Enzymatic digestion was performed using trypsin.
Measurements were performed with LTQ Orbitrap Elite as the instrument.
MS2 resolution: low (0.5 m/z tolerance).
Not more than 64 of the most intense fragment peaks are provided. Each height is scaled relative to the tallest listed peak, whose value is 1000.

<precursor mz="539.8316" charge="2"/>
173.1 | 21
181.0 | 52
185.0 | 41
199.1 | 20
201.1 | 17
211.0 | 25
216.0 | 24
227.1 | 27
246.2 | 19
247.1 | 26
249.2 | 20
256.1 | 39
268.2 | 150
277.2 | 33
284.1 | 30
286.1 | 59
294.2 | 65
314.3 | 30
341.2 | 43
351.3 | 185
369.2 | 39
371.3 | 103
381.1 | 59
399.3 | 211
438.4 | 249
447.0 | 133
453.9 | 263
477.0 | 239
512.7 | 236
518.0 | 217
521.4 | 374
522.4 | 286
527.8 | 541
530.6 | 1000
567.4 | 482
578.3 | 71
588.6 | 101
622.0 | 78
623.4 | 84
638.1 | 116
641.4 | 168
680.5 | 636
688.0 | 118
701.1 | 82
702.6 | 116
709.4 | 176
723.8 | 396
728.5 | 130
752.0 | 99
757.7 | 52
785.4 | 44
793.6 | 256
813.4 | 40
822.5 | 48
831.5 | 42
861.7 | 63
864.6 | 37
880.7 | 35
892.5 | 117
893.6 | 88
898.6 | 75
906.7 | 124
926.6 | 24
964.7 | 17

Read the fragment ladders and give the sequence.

Precursor m/z 539.8316, charge 2+, neutral mass 1077.649 Da.

We read the y series from the C-terminus, starting from water plus a proton (19.018):
y2 294.2: +275.2 = possibly C(+57.02) + D, or F + K/Q, or K/Q + M(+15.99)
y3 351.3: +57.1 = G
y4 438.4: +87.1 = S
y5 567.4: +129.0 = E
y6 680.5: +113.1 = L/I
y7 793.6: +113.1 = L/I
y8 906.7: +113.1 = L/I
MH+ minus the last y ion: 172.0 = possibly A + T, or D + G

b series (read from the N-terminus; start 1.007, a proton):
b2 173.1: +172.1 = possibly A + T, or D + G
b3 286.1: +113.0 = L/I
b4 399.3: +113.2 = L/I
b6 641.4: +242.1 = possibly E + L/I, or K/Q + N
b7 728.5: +87.1 = S
b8 785.4: +56.9 = G
b9 898.6: +113.2 = L/I
Beyond the last b ion, up to the whole peptide (MH+, less water): 162.0 = an open gap

What the steps support is <172.1>LLLESGL<162.0>; they leave the rest open. Leu and Ile weigh the same, so both are written L.

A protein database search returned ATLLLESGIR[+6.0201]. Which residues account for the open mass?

172.1 Da is AT, whose residues add up to 172.085.
162.0 Da is R[+6.0201], whose residues add up to 162.121.
Peptide mass: 1077.649 Da (calculated).

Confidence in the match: very strong, 99%
Ions assigned:
| m/z | ion |
|---|---|
| 530.6 | prec-H2O++ |
| 680.5 | y6 |
| 567.4 | y5 |
| 453.9 | y8++ |
| 793.6 | y7 |
| 438.4 | y4 |
| 399.3 | b4 |
| 351.3 | y3 |
| 641.4 | b6 |
| 268.2 | b3-H2O |
| 728.5 | b7 |
| 906.7 | y8 |
| 371.3 | a4 |
| 623.4 | b6-H2O |
| 898.6 | b9 |
| 294.2 | y2 |
| 286.1 | b3 |
| 785.4 | b8 |
| 277.2 | y2-NH3 |
| 173.1 | b2 |